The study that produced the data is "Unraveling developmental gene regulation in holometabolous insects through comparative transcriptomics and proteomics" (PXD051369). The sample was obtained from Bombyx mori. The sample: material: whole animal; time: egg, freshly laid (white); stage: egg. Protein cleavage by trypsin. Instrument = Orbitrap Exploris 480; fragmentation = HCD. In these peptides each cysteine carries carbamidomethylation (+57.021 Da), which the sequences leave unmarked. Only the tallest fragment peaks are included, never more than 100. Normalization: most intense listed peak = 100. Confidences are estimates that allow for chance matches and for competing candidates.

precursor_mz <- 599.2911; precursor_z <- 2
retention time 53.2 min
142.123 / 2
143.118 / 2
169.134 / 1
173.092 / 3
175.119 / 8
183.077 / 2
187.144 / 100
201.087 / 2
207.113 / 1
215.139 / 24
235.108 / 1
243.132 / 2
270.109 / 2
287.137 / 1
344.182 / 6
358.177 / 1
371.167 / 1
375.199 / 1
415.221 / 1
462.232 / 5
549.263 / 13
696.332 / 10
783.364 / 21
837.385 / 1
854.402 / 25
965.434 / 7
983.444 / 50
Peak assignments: [(175.119, "y1 +R"), (375.199, "y3 +AE"), (462.232, "y4 +S"), (549.263, "y5 +S"), (696.332, "y6 +F"), (783.364, "y7 +S"), (854.402, "y8 +A"), (983.444, "y9 +E"), (215.139, "b2 +TI"), (344.182, "b3 +E"), (415.221, "b4 +A"), (287.137, "y2-NH3"), (358.177, "y3-NH3"), (965.434, "y9-H2O"), (187.144, "a2"), (173.092, "EA-CO internal"), (183.077, "EA-H2O internal"), (201.087, "EA internal"), (207.113, "SF-CO internal"), (235.108, "SF internal"), (243.132, "IE internal")]
First choice: TIEASFSSAER
Match probability: 99%
Modified residues: none; Calculated mass: 1196.5673 Da; Intensity explained: 97%; Order not shown by the fragments: T1-I2, A9-E10